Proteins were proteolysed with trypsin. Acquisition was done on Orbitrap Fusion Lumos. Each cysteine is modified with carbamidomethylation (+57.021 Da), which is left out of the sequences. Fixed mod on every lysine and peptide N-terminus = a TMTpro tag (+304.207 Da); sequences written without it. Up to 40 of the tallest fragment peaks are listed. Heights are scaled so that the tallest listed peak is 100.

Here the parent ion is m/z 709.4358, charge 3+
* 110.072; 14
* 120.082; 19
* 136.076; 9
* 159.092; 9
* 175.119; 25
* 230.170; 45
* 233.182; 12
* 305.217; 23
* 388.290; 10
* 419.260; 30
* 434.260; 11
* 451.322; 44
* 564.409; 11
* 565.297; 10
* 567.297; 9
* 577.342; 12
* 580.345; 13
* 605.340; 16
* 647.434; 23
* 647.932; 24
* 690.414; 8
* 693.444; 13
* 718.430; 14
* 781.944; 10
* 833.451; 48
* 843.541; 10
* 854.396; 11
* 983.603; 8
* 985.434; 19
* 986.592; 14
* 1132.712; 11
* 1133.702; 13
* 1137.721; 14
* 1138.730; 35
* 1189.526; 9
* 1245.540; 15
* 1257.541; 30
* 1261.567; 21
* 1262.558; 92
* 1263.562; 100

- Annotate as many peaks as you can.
  imm. W 159.092; cleaved tag 305.217; b1 419.260; y1 451.322; y2 564.409; a2 577.342; b2 605.340; y6++ 647.434; y6++ iso1 647.932; y3 693.444; b3 718.430; b8++ 781.944; b4 833.451

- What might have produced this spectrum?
  1. NWLDPAKEIK [confident, 99%]

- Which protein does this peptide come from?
  Band 4.1-like protein 2 (Epb41l2, O70318), residues 264 to 273; number of other genes with the same peptide: 2.

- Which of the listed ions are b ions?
  b1, b2, b3, b4 and b8.